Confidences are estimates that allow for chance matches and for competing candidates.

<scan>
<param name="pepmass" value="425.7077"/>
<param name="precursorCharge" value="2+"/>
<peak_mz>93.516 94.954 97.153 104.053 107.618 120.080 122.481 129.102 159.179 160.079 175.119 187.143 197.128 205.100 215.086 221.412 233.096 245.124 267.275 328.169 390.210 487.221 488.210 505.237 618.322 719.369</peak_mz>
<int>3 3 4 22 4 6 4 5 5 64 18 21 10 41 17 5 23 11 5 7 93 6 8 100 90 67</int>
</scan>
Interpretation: MTIDGASR
ID confidence: very strong
Modified residues: none | Theoretical neutral mass: 849.4015 Da | Share of listed intensity explained: 77% | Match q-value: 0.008 | Order not shown by the fragments: G5-S7
Annotation: y_5 (505.237), y_4 (390.210), y_6 (618.322), y_7 (719.369), a_2 (205.100), b_2 (233.096), immonium M (104.053), y_1 (175.119), b_2-H2O (215.086), y_2-NH3 (245.124), y_5-NH3 (488.210), b_3-H2O (328.169)

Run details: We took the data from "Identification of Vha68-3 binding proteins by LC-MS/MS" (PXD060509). Sample from Drosophila melanogaster. Conditions of this sample: strain: S2 cell line; material: cells; extract: anti-HA immunoprecipitate, in-gel digest. Digestion enzyme: trypsin. Recorded on Orbitrap Fusion Lumos. Multiply charged fragments may be listed at their singly charged m/z, since the data were charge-deconvoluted.